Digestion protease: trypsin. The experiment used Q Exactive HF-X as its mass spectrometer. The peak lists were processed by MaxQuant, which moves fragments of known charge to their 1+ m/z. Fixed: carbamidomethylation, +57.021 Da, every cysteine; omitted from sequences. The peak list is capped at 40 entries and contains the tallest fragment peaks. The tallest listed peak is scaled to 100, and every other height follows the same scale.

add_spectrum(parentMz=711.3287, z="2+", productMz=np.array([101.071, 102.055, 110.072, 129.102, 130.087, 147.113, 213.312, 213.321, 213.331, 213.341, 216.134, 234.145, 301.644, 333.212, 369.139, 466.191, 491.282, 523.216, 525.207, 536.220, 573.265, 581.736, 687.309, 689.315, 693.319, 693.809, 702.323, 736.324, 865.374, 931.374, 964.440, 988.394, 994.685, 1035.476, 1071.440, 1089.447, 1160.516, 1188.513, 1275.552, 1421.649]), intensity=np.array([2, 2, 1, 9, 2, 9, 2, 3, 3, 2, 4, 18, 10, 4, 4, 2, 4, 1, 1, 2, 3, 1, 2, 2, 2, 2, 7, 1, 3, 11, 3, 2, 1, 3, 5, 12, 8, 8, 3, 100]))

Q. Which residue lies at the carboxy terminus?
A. Lysine, written K.

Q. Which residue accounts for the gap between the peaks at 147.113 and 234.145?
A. With a residue mass of 87.032, serine (S) matches the gap of 87.032.

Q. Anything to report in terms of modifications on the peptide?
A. No, none.

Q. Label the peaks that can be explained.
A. y(1) +K = 147.113; y(2) +S = 234.145; y(3) +V = 333.212; y(5) +GT = 491.282; b(6) = 687.309; b(8) +ED = 931.374; b(8)^2 = 466.191; b(9) +G = 988.394; b(10) +T = 1089.447; b(11) +V = 1188.513; b(12) +S = 1275.552; y(1)-H2O = 129.102; y(1)-NH3 = 130.087; y(2)-H2O = 216.134; b(10)-H2O = 1071.440; b(10)-H2O^2 = 536.220; a(11) = 1160.516; p-H2O^2 = 702.323; p = 1421.649; Imm-E = 102.055

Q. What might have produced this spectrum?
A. TRGNEEEDGTVSK
Probability correct: 0.99

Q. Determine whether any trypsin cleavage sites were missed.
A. Uncut after R2; total 1.

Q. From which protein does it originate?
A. F5/8 type C domain-containing protein (aebp1.L, A0A974HU55), residues 74 to 86.

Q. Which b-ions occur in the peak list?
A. b6, b8, b9, b10, b11 and b12.

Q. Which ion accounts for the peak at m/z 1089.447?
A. The ion observed at m/z 1089.447 is b(10). It represents the first 10 residues (TRGNEEEDGT), charge 1+.